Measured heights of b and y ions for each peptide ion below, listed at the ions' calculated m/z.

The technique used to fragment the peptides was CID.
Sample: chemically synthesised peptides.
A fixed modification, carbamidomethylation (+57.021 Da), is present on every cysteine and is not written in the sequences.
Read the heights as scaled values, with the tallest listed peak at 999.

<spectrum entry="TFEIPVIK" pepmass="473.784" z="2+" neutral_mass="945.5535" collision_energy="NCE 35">
<mz_values>698.445 249.123 569.402 456.318 378.166 423.260 491.250 800.455 845.513</mz_values>
<intensity_values>999 330 130 90 80 50 30 30 10</intensity_values>
<annotation>"y6" "b2" "y5" "y4" "b3" "y7++" "b4" "b7" "y7"</annotation>
</spectrum>

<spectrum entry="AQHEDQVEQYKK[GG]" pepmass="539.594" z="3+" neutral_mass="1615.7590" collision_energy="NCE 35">
<mz_values>680.373 709.290 809.415 552.314 533.233 808.358 469.204 405.211 404.683 340.690 389.251 678.813 937.401 466.204 614.765 454.745 261.156 355.149 581.231 518.775 337.162 908.484 200.103 576.288 640.810 276.661 291.119 1065.460 1228.523 233.606 773.368</mz_values>
<intensity_values>999 999 879 719 589 569 539 410 360 310 300 200 190 180 180 170 160 150 130 100 80 70 60 60 50 30 20 20 20 10 10</intensity_values>
<annotation>"y4" "b6" "y5" "y3" "b9++" "b7" "b8++" "y5++" "b7++" "y4++" "y2" "b11++" "b8" "b4" "b10++" "y6++" "y1" "b6++" "b5" "y7++" "b3" "y6" "b2" "y8++" "y9++" "y3++" "b5++" "b9" "b10" "b4++" "y11++"</annotation>
</spectrum>

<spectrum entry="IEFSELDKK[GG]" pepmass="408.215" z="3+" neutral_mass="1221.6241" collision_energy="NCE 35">
<mz_values>490.756 555.277 389.251 243.134 390.202 504.278 261.156 617.362 481.745 309.184 373.706 477.234 746.404 606.277 834.388 195.129 833.436</mz_values>
<intensity_values>999 809 719 230 100 100 70 70 60 50 40 40 40 30 20 10 10</intensity_values>
<annotation>"y7++" "y8++" "y2" "b2" "b3" "y3" "y1" "y4" "b8++" "y4++" "y5++" "b4" "y5" "b5" "b7" "y2++" "y6"</annotation>
</spectrum>

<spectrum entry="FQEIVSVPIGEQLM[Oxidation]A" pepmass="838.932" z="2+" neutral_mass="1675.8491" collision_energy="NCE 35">
<mz_values>874.434 803.430 1060.534 617.329 973.502 1159.603 704.361 518.261 664.297 1013.567 405.177 777.381 1199.631</mz_values>
<intensity_values>999 549 120 70 60 50 40 30 30 30 10 10 10</intensity_values>
<annotation>"y8" "b7" "y10" "b5" "y9" "y11" "b6" "b4" "y6" "b9" "b3" "y7" "b11"</annotation>
</spectrum>

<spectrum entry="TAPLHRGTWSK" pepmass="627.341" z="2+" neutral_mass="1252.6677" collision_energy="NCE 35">
<mz_values>541.299 871.453 1081.590 554.288 576.817 734.394 1020.537 436.230 578.293 420.224 676.389 834.458 984.537 234.145 492.772 510.772 520.288</mz_values>
<intensity_values>999 60 50 40 40 40 40 30 30 20 20 20 20 10 10 10 10</intensity_values>
<annotation>"y9++" "y7" "y9" "b10++" "y10++" "y6" "b9" "y7++" "y5" "y3" "b6" "b8" "y8" "y2" "y8++" "b9++" "b5"</annotation>
</spectrum>

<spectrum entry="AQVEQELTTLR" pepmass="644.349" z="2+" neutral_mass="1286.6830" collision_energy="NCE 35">
<mz_values>1088.595 989.526 490.298 860.484 389.251 603.382 798.399 732.425 200.103 899.447 299.171 544.801 428.214 685.315 288.203 556.273 1113.579 608.830 1000.495 430.745</mz_values>
<intensity_values>999 809 759 509 470 360 360 350 250 240 200 170 150 150 120 100 90 70 60 20</intensity_values>
<annotation>"y9" "y8" "y4" "y7" "y3" "y5" "b7" "y6" "b2" "b8" "b3" "y9++" "b4" "b6" "y2" "b5" "b10" "y10++" "b9" "y7++"</annotation>
</spectrum>

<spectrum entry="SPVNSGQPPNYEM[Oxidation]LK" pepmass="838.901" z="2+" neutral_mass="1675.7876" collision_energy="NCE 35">
<mz_values>1007.487 670.315 795.385 1192.567 910.434 813.381 1279.599 398.203 542.257 699.338 746.859 1393.642 485.235 536.275 697.324 767.368 978.464 1135.545 1270.570 407.232 1141.527</mz_values>
<intensity_values>999 300 60 60 50 40 40 30 30 30 30 30 20 20 20 20 20 20 20 10 10</intensity_values>
<annotation>"y8" "b7" "y14++" "y10" "y7" "y6" "y11" "b4" "b6" "y5" "y13++" "y12" "b5" "y4" "y12++" "b8" "b10" "y9" "b12" "y3" "b11"</annotation>
</spectrum>

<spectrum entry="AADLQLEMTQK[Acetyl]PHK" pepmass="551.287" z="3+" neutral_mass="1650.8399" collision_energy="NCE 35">
<mz_values>755.390 697.877 577.305 641.335 790.909 258.108 520.763 371.193 499.251 456.242 612.335</mz_values>
<intensity_values>999 150 120 120 100 40 40 20 20 10 10</intensity_values>
<annotation>"y12++" "y11++" "y9++" "y10++" "y13++" "b3" "y8++" "b4" "b5" "y7++" "b6"</annotation>
</spectrum>

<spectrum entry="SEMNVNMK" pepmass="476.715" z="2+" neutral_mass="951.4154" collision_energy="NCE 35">
<mz_values>736.348 217.082 605.308 392.196 675.277 368.678 491.265 561.234 348.122 278.153 462.165 433.199 806.317 147.113 303.157 246.136</mz_values>
<intensity_values>999 390 270 160 90 80 80 70 60 50 40 30 30 20 20 10</intensity_values>
<annotation>"y6" "b2" "y5" "y3" "b6" "y6++" "y4" "b5" "b3" "y2" "b4" "y7++" "b7" "y1" "y5++" "y4++"</annotation>
</spectrum>

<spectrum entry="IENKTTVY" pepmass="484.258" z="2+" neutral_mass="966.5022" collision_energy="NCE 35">
<mz_values>786.436 725.383 182.081 243.134 393.721 854.425 687.367 281.150 611.340 357.177 363.195 586.320 382.197 427.716</mz_values>
<intensity_values>999 769 390 320 110 110 100 60 40 30 20 20 10 10</intensity_values>
<annotation>"b7" "y6" "y1" "b2" "b7++" "y7" "b6" "y2" "y5" "b3" "y6++" "b5" "y3" "y7++"</annotation>
</spectrum>

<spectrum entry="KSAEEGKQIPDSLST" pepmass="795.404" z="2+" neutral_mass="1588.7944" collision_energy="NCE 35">
<mz_values>971.516 619.293 692.359 735.875 730.373 635.817 592.301 732.377 1045.552 1183.595 1461.707 858.432 545.257 1174.595 731.357 416.214 602.278 860.436 1374.675 486.261 988.531 1068.568 1270.627 407.214 429.719 1303.638 1383.711</mz_values>
<intensity_values>999 669 440 420 130 110 100 100 100 90 80 70 60 60 50 40 40 40 30 20 20 20 20 10 10 10 10</intensity_values>
<annotation>"b9" "y6" "b13++" "b14++" "b7" "b12++" "b11++" "y7" "y10" "b11" "y14" "b8" "b5" "y11" "y14++" "b4" "b6" "y8" "y13" "b9++" "y9" "b10" "b12" "y4" "b8++" "y12" "b13"</annotation>
</spectrum>